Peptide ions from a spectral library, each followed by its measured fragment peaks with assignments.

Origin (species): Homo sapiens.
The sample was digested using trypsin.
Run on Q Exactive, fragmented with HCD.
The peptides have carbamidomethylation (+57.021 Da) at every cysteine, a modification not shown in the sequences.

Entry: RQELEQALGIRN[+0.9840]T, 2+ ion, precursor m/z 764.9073
(110.071 64)
(112.087 42) imm(R-NH3)
(115.086 38)
(129.066 9)
(129.102 25)
(130.086 8)
(136.075 23)
(140.081 20)
(143.118 40)
(147.112 12)
(155.081 7)
(157.108 61)
(171.113 22)
(175.118 17)
(198.123 7)
(212.103 7)
(213.087 7)
(217.083 10) y2-H2O
(225.834 28)
(226.119 12)
(240.099 16)
(240.145 28)
(242.149 7) internal ALG
(243.134 9)
(255.109 9)
(258.108 14)
(268.138 19) b2-NH3
(273.121 13)
(285.169 8) b2
(310.186 9)
(334.176 8)
(355.162 10)
(369.191 15)
(371.194 8) internal QEL
(374.168 21) y3-NH3
(380.140 7)
(386.213 13) a3
(391.193 7) y3
(397.183 14) b3-NH3
(398.148 12)
(414.208 22) b3
(425.214 8)
(428.222 8) b7++
(465.213 7)
(510.268 8) b4-NH3
(527.287 11) b4
(561.300 11) y5
(611.309 7)
(628.341 7) a5
(634.355 9)
(639.317 14) b5-NH3
(639.855 7)
(647.863 17) b11++
(656.334 43) b5
(656.873 16)
(657.361 30) y6-NH3
(669.383 6)
(674.379 7) y6
(696.868 8) b12-NH3++
(697.356 7)
(705.379 52) b12++
(705.877 55) b12++ isotope
(714.383 71)
(724.451 8)
(725.892 7)
(733.907 38)
(743.393 7)
(743.906 6)
(746.419 7)
(755.386 12)
(755.900 29) precursor-H2O++
(756.395 100) precursor-NH3++
(762.380 7)
(767.464 37)
(768.374 7)
(784.390 26) b6
(810.408 11)
(827.440 27) a7
(838.400 13) b7-NH3
(855.429 29) b7
(857.429 6)
(873.475 19) y8
(923.487 12)
(935.384 24)
(936.404 12)
(940.523 15) a8
(968.525 15) b8
(997.556 8)
(998.535 8)
(1002.513 7) y9
(1008.513 8) b9-NH3
(1017.551 6)
(1025.535 29) b9
(1110.623 14) a10
(1115.610 12) y10
(1116.597 7)
(1138.625 11) b10
(1155.625 9)
(1244.660 9) y11
(1372.707 14) y12
Confidence: 0.99